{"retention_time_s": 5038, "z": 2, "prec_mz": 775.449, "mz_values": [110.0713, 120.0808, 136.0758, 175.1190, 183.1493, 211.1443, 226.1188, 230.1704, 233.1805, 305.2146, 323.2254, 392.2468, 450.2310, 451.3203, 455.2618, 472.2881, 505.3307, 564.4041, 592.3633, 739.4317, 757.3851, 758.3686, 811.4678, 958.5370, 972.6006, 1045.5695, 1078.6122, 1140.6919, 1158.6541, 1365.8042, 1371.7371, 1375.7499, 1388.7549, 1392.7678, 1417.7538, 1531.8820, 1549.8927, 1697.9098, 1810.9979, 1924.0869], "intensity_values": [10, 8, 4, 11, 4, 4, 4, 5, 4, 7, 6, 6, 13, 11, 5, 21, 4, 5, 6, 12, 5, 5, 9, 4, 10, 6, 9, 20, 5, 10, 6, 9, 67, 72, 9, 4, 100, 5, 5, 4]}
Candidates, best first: {"(+304.21)-SLSFPLEPLSR": "high"}
Theoretical neutral mass: 1548.8836 Da | Matched intensity: 42% | Cleavages seen: 6 of 10 | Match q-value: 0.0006 | Peptide ends: one end was not made by the enzyme | Order taken from the database: P5-E7, P8-S10
Annotation:
175.12  y1
472.29  y4
811.47  y7
958.54  y8
1045.57  y9
1158.65  y10
392.25  b1
505.33  b2
592.36  b3
739.43  b4
1078.61  b7
455.26  y4-17
1549.89  p
120.08  immonium F
305.21  intact tag

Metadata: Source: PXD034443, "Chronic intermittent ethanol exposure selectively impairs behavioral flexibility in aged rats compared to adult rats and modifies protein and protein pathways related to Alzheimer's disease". The sample originates from Rattus norvegicus. Recorded for this sample: material: hippocampus; time: aged (70 weeks old at start); tmt mix: ethanol gavage and water gavage rats; fraction: 12. The sample was digested using trypsin. The peptides were measured on Q Exactive HF.